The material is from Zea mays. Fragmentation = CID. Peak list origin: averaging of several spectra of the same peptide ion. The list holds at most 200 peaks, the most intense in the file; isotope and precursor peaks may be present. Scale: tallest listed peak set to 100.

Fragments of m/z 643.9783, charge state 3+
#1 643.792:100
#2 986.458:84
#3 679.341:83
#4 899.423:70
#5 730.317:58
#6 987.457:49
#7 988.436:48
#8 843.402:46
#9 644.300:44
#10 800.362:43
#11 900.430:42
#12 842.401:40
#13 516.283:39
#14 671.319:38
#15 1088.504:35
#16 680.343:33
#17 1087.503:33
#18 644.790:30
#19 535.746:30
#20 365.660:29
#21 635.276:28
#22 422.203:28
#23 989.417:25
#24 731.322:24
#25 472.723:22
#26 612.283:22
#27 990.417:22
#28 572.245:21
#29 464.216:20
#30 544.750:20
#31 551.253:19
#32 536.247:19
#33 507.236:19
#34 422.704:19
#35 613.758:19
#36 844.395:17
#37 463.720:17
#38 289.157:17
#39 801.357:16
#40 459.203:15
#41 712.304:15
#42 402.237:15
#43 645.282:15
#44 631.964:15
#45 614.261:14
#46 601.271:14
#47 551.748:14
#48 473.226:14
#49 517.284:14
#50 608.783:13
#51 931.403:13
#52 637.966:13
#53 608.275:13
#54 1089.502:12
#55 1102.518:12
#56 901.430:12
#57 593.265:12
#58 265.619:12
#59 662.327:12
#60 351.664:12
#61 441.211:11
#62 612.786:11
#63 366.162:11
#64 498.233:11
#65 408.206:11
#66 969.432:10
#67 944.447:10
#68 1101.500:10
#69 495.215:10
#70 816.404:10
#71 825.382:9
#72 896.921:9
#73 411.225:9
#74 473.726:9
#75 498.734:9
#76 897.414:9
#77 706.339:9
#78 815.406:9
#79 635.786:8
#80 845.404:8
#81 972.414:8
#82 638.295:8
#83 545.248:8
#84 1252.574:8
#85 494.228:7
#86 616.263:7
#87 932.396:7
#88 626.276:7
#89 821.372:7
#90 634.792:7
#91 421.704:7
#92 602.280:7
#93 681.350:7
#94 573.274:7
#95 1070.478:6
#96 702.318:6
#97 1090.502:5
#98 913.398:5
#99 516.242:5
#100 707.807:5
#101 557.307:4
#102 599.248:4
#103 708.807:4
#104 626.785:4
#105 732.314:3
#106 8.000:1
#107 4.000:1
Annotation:
- 289.16: y3 +GGR
- 402.24: y4 +L
- 516.28: y5 +N
- 679.34: y6 +Y
- 842.40: y7 +Y
- 421.70: y7^2+
- 899.42: y8 +G
- 986.46: y9 +S
- 1087.50: y10 +T
- 896.92: y17^2+
- 459.20: b4
- 265.62: b5^2+ +A
- 601.27: b6 +A
- 730.32: b7 +E
- 365.66: b7^2+
- 843.40: b8 +L
- 422.20: b8^2+
- 944.45: b9 +T
- 472.72: b9^2+
- 516.24: b10^2+ +S
- 1088.50: b11 +G
- 544.75: b11^2+
- 626.28: b12^2+ +Y
- 707.81: b13^2+ +Y
- 821.37: b15^2+ +NL
- 969.43: y9-NH3
- 712.30: b7-H2O
- 825.38: b8-H2O
- 463.72: b9-H2O^2+
- 507.24: b10-H2O^2+
- 1070.48: b11-H2O
- 535.75: b11-H2O^2+
- 573.27: a6
- 702.32: a7
- 815.41: a8
- 637.97: precursor-H2O^3+
- 464.22: internal-PSHAA
- 593.27: internal-PSHAAE
- 366.16: b7^2+ M+1
- 422.70: b8^2+ M+1
- 473.23: b9^2+ M+1
- 473.73: b9^2+ M+2
- 517.28: y5 M+1
- 536.25: b11-H2O^2+ M+1
- 545.25: b11^2+ M+1
- 602.28: b6 M+1
- 626.79: b12^2+ M+1
- 638.30: precursor-H2O^3+ M+1
- 680.34: y6 M+1
- 681.35: y6 M+2
- 731.32: b7 M+1
- 732.31: b7 M+2
- 844.40: b8 M+1
- 845.40: b8 M+2
- 897.41: y17^2+ M+1
- 900.43: y8 M+1
- 901.43: y8 M+2
- 987.46: y9 M+1
- 1089.50: b11 M+1
- 1090.50: b11 M+2
Top hit: HPSHAAELTSGYYNLGGR (confidence 99%)